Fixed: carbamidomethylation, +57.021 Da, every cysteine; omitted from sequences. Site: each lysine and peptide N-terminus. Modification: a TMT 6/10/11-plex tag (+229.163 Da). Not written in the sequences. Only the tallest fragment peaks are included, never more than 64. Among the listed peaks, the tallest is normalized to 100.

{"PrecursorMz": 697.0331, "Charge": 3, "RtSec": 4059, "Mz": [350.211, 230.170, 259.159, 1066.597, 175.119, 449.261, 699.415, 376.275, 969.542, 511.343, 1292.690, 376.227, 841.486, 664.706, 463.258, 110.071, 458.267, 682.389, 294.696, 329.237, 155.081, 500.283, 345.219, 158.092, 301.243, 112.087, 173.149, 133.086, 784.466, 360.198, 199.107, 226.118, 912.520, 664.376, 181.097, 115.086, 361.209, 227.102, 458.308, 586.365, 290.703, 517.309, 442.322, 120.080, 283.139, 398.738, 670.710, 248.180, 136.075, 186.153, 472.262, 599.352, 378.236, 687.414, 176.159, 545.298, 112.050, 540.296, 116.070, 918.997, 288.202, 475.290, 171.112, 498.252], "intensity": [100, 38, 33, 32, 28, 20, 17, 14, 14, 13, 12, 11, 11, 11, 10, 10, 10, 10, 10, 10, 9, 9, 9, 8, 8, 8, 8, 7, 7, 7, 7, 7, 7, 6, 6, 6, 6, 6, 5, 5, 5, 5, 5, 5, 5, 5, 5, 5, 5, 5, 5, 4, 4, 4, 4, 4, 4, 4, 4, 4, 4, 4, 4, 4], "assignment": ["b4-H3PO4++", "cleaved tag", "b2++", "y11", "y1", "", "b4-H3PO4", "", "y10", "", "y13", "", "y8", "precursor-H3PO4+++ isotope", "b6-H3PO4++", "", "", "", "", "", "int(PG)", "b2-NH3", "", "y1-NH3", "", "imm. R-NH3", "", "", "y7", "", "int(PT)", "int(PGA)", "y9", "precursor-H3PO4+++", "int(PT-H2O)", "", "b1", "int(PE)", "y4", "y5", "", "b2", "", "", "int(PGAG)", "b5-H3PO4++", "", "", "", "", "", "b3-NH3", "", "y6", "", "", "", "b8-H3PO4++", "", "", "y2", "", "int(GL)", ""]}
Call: MRVT(ph)PEPGAGPTQGLLR (high)
Modifications: phosphorylation on T4
Elemental formula: C84[13C]4H151N25[15N]O28PS
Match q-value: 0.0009
Protein's organism: Homo sapiens

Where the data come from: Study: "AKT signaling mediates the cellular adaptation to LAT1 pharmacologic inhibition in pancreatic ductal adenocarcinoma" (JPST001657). Sample origin: Homo sapiens. Peptides were produced with trypsin as the protease. Source instrument: Q Exactive.